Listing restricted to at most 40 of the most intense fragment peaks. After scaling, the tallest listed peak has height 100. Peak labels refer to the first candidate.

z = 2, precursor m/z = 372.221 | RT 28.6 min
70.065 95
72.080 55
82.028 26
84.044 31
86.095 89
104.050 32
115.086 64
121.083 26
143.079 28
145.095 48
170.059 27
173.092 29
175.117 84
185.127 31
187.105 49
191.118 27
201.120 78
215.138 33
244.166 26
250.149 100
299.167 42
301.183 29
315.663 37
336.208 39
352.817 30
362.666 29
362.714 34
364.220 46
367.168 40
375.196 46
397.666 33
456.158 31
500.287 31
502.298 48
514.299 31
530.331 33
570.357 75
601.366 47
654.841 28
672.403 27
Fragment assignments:
175.117 y1
502.298 y4
601.366 y5
301.183 y5^2
672.403 y6
143.079 b2
115.086 a2
72.080 imm V
86.095 imm L/I
Leading candidate: AAVDIVR - strong, 90%
Theoretical neutral mass: 742.4337 Da | Matched intensity: 27% | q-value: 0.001 | From protein: Uncharacterized protein (L484_006522, W9R9E8) | Order not shown by the fragments: D4-V6

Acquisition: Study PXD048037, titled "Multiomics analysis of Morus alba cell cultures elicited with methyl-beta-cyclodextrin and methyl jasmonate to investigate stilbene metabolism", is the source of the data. This one is from Morus alba. Sample details: material: suspension culture cells; extract: total protein, phenol extraction, tryptic digest. For digestion, trypsin was used. The measurements used 6550 iFunnel Q-TOF LC/MS as the mass spectrometer and CID for fragmentation.